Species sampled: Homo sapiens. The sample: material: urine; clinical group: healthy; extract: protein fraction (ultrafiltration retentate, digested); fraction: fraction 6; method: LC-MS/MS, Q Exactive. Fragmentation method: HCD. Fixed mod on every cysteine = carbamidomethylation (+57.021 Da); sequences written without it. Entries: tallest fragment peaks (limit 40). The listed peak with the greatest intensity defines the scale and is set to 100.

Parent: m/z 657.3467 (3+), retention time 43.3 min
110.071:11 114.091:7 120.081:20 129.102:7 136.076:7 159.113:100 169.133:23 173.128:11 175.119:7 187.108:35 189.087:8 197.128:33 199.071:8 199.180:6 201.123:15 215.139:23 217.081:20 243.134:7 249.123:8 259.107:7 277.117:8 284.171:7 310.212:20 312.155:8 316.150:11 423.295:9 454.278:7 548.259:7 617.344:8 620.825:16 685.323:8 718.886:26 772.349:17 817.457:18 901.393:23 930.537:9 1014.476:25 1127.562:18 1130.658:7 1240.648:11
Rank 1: SVEFAPVLLLESHCAAAR
Certainty: almost certain
Chemical formula: C87H140N24O26S
Calculated mass: 1969.0091 Da
Precursor error: +4.6 ppm
Share of listed intensity explained: 81%
Backbone bonds with an ion: 11 of 17
Order taken from the database: S1-V2, F4-A5, P6-V7, C14-A17
Assigned peaks: imm. H = 110.07 | imm. F = 120.08 | a(2) = 159.11 | internal PV-CO = 169.13 | y(1) = 175.12 | b(2) = 187.11 | internal ES-CO = 189.09 | internal PV = 197.13 | internal ES-H2O = 199.07 | internal LE-CO = 215.14 | internal ES = 217.08 | internal LE = 243.13 | internal EF-CO = 249.12 | internal EF-H2O = 259.11 | internal EF = 277.12 | internal PVL = 310.21 | b(3) = 316.15 | internal PVLL = 423.30 | y(5) = 548.26 | y(11)++ = 620.83 | y(6) = 685.32 | y(13)++ = 718.89 | y(7) = 772.35 | y(8) = 901.39 | y(9) = 1014.48 | y(10) = 1127.56 | y(11) = 1240.65